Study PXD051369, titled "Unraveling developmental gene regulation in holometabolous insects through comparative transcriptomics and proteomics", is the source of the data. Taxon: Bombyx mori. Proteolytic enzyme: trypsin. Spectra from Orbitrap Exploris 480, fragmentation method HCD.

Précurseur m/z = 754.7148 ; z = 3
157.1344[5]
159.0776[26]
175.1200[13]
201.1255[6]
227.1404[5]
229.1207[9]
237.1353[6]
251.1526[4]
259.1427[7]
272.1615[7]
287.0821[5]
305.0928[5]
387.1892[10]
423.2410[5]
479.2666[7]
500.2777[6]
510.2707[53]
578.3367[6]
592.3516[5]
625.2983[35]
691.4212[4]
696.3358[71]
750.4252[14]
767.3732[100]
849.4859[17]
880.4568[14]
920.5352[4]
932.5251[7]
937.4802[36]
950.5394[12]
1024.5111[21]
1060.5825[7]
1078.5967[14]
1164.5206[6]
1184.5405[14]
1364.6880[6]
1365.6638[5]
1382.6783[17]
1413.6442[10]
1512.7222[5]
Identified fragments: 767.3732 is y7+; 696.3358 is y6+; 510.2707 is y4+; 937.4802 is y9+; 625.2983 is y5+; 159.0776 is b2+; 1024.5111 is y10+; 849.4859 is b8+; 1382.6783 is b13+; 880.4568 is y8+; 1078.5967 is b10+; 750.4252 is b7+; 1184.5405 is y11+; 175.1200 is y1+; 950.5394 is b9+; 387.1892 is b4+; 1413.6442 is y13+; 229.1207 is int(LD); 1060.5825 is b10-H2O+; 259.1427 is y2-NH3+; 932.5251 is b9-H2O+; 479.2666 is int(DLLH); 272.1615 is b3+; 201.1255 is int(VT); 500.2777 is b5+; 237.1353 is int(HV); 287.0821 is int(C[Carbamidomethyl]SG-H2O); 1365.6638 is b13-NH3+; 1512.7222 is y14+; 423.2410 is y3+; 305.0928 is int(C[Carbamidomethyl]SG); 251.1526 is int(LH)
Best hit: SALDLLHVTQC[Carbamidomethyl]SGLAADSFTR
Estimated probability: 99%
Chemical formula: C96H156N28O33S
Matched intensity: 93%
Bond coverage: 17 of 20
Measured neutral mass: 2261.123 Da
Residues whose order the peaks leave open: S1-A2, L6-H7, F19-T20